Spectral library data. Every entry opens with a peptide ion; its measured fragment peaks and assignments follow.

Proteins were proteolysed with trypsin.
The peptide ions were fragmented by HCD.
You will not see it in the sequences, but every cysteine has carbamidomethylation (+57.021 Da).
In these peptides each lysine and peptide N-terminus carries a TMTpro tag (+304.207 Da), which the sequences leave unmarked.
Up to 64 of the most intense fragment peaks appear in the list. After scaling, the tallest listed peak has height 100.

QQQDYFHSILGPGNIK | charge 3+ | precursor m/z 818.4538
110.072 100 Imm-H
120.081 26 Imm-F
136.076 27 Imm-Y
173.129 3
179.093 5
207.088 7 int. HS-H2O
225.098 14 int. HS
230.170 16
232.177 4
233.180 4
257.140 6 int. FH-CO
269.125 6 int. PGN
285.135 5 int. FH
305.215 15 intact tag
323.225 7
338.183 4 int. HSI
372.170 4 int. FHS
388.288 7
394.203 4
402.712 11
416.764 6 y(5)^2
422.203 6
433.274 15 b(1)
451.320 72 y(1)
484.244 7
561.332 11 b(2)
564.404 22 y(2)
575.397 4
610.915 4
612.311 23
625.807 4
626.308 57 b(7)^2
646.821 7
654.818 5
655.827 24
660.318 6
660.819 81 b(8)-H2O^2
669.323 5
669.824 73 b(8)^2
678.447 9 y(3)
689.390 7 b(3)
703.363 9
712.370 8
717.361 19 b(9)-H2O^2
726.366 8 b(9)^2
735.470 9 y(4)
782.907 6 b(10)^2
795.988 4
803.413 4
804.417 58 b(4)
831.521 6
832.522 50 y(5)
872.515 5 y(6)-NH3
888.540 4
889.544 61 y(6)
939.486 8 a(5)
967.481 48 b(5)
1002.628 26 y(7)
1086.554 15 a(6)
1113.549 4
1114.550 73 b(6)
1115.707 5 y(8)
1202.741 6 y(9)
1251.609 5 b(7)
Conf.: 99%

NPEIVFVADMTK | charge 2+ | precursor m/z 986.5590
110.072 8
227.103 8 int. PE
230.170 33
232.177 6
233.181 17
248.195 5
305.215 35 intact tag
340.187 9 int. PEI
348.257 9
376.252 37
388.289 9
391.262 15 a(1)
419.258 100 b(1)
439.256 6 int. PEIV
451.320 55 y(1)
523.321 26
530.238 5
552.368 17 y(2)
579.379 17
586.326 7 int. PEIVF
608.412 5
617.358 7 a(3)
636.404 20
645.353 35 b(3)
683.408 30 y(3)
730.443 10 a(4)
737.453 7
742.442 24
758.437 35 b(4)
765.447 57
798.434 13 y(4)
843.490 25
850.540 5
857.506 33 b(5)
869.473 26 y(5)
878.531 41
962.539 5
968.539 17 y(6)
977.577 11
980.549 28
991.616 32
1004.574 20 b(6)
1093.633 15
1103.642 10 b(7)
1115.611 22 y(7)
1128.675 9
1129.676 13
1174.685 6 b(8)
1206.719 5
1207.725 6
1214.679 14 y(8)
1229.727 5
1230.727 8
1289.708 10 b(9)
1335.759 5
1521.841 8
1553.859 17 y(11)
1596.914 5
1742.986 6
1794.006 6
1798.015 7
1811.017 14
1812.015 30
1815.032 21
Conf.: 99%

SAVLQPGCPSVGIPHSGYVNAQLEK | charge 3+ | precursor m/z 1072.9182
110.072 7 Imm-H
119.170 7
119.175 5
166.061 5
207.124 7 int. PH-CO
230.170 21
232.177 5
233.181 9
235.119 20 int. PH
287.118 7
305.215 19 intact tag
315.112 17 int. PGC
323.225 14
341.182 8 int. PSVG
348.257 9
376.252 62
388.288 7
392.247 12 b(1)
451.320 48 y(1)
461.341 7
463.284 19 b(2)
489.336 63
534.357 6 a(3)
562.353 40 b(3)
564.405 12
580.256 5
580.363 12 y(2)
604.399 8
624.405 9
626.929 6
652.400 44
655.288 6
675.436 45 b(4)
677.489 7
692.465 8
693.447 14 y(3)
741.457 10
760.527 7
768.372 6
775.418 7 y(11)^2
775.501 10 a(5)
784.435 9
802.493 8
803.495 100 b(5)
812.430 25
821.507 8 y(4)
823.502 5
823.945 22 y(12)^2
892.543 11 y(5)
913.476 8
941.473 31
954.444 5
957.569 7 b(7)
959.484 7
1006.586 17 y(6)
1054.556 6
1105.657 7 y(7)
1117.601 22 b(8)
1207.631 6 y(20)^2
1325.742 8 y(9)
1412.773 14 y(10)
1457.774 6 b(12)
1570.863 6 b(13)
1646.886 24 y(12)
Conf.: 99%

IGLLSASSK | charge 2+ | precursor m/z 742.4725
101.072 11
110.072 64
115.087 13
120.081 30
136.076 11
155.118 19
158.093 8
175.119 23
183.113 21
200.140 63
211.144 10
217.134 11
226.119 14
228.136 10
230.171 75
232.141 19
232.177 20
305.215 71 intact tag
323.225 100
374.236 10
388.288 16
390.304 39 a(1)
418.299 81 b(1)
451.320 50 y(1)
452.286 8
453.289 9
462.231 27
475.321 45 b(2)
487.742 17
516.258 8
538.353 28 y(2)
554.332 8
560.410 22 a(3)
588.406 60 b(3)
625.385 41 y(3)
634.279 15
692.383 14
692.719 12
696.418 23 y(4)
701.489 49 b(4)
733.465 13 parent-H2O^2
735.328 14
770.510 8 b(5)-H2O
783.454 56 y(5)
787.900 8
788.520 28 b(5)
799.445 13
841.551 12 b(6)-H2O
859.561 16 b(6)
882.398 18
896.539 30 y(6)
946.590 13 b(7)
967.477 29
975.568 16
1033.627 8 b(8)
1066.643 40 y(8)
1179.730 10
1254.778 14
1322.809 18
1323.815 39
1326.700 11
1326.827 44
1328.829 65
1418.694 9
Conf.: 99%